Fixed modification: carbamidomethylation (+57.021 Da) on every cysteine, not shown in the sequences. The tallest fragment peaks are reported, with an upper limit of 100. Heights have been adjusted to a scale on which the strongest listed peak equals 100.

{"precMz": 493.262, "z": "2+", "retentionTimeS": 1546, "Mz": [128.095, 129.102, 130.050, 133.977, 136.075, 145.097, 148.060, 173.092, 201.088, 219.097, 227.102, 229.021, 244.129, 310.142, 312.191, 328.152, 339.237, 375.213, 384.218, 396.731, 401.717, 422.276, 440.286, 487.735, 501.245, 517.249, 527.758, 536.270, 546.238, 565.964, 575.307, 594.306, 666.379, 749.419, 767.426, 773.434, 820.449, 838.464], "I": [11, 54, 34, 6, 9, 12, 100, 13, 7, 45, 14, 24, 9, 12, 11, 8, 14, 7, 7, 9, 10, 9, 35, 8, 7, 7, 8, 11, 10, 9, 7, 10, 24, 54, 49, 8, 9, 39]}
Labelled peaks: 148.060 -> y1 +E, 219.097 -> y2 +A, 546.238 -> y5 +PET, 339.237 -> b3 +KPI, 440.286 -> b4 +T, 666.379 -> b6 +PE, 767.426 -> b7 +T, 384.218 -> b7++, 838.464 -> b8 +A, 130.050 -> y1-H2O, 201.088 -> y2-H2O, 422.276 -> b4-H2O, 749.419 -> b7-H2O, 375.213 -> b7-H2O++, 820.449 -> b8-H2O, 145.097 -> internal TA-CO, 173.092 -> internal TA, 227.102 -> internal PE, 312.191 -> internal PIT, 328.152 -> internal TPE
Putative IDs:
* KPITPETAE - near certain, 99%
Calculated mass: 984.5128 Da; Explained intensity: 70%; Bonds covered: 5 of 8; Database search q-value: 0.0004; Protein: Cell division control protein 42 homolog (CDC42, P60953); Protein's organism: Homo sapiens; Order taken from the database: K1-I3, P5-E6

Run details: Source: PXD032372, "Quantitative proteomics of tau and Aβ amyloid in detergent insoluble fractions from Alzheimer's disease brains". The analysed material came from Homo sapiens. Experimental condition: material: frontal cortex; clinical group: Alzheimer's disease. The digesting enzyme was Lys-N. For these measurements the instrument was Orbitrap Eclipse and fragmentation was done by HCD.